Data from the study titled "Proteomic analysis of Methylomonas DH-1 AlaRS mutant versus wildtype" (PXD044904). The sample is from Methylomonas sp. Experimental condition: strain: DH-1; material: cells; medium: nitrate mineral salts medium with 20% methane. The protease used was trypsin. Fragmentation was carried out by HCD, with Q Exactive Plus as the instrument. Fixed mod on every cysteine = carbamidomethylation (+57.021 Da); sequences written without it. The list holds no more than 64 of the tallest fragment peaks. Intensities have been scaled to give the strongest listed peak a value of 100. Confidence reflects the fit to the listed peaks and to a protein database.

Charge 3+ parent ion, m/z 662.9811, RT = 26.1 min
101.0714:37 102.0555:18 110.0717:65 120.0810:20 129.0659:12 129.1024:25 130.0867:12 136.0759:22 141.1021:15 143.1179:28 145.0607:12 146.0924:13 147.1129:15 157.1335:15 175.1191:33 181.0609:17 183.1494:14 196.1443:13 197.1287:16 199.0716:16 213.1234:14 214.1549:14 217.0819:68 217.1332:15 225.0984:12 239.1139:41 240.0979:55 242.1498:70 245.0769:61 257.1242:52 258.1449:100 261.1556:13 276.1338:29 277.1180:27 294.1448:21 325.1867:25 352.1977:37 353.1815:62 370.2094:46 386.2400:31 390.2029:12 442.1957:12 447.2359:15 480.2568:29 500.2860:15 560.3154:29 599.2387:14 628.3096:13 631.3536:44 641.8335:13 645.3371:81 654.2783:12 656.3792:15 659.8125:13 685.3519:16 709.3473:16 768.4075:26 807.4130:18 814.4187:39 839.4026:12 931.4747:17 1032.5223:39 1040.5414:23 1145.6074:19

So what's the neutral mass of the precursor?
Neutral mass = 3 × (m/z − 1.00728) = 1985.921 Da.

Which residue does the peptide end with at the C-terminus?
R = arginine.

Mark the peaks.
{"102.0555": "immonium E", "110.0717": "immonium H", "120.0810": "immonium F", "136.0759": "immonium Y", "175.1191": "y1", "217.0819": "a2", "245.0769": "b2", "352.1977": "int HLT", "370.2094": "int AINA", "447.2359": "y4", "560.3154": "y5", "631.3536": "y6", "641.8335": "y11++", "685.3519": "y12++", "768.4075": "y7", "807.4130": "y14++", "931.4747": "y8", "1032.5223": "y9", "1145.6074": "y10"}

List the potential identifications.
DEEPFSHLTYHAINASR (near certain)

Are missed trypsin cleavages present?
There are none.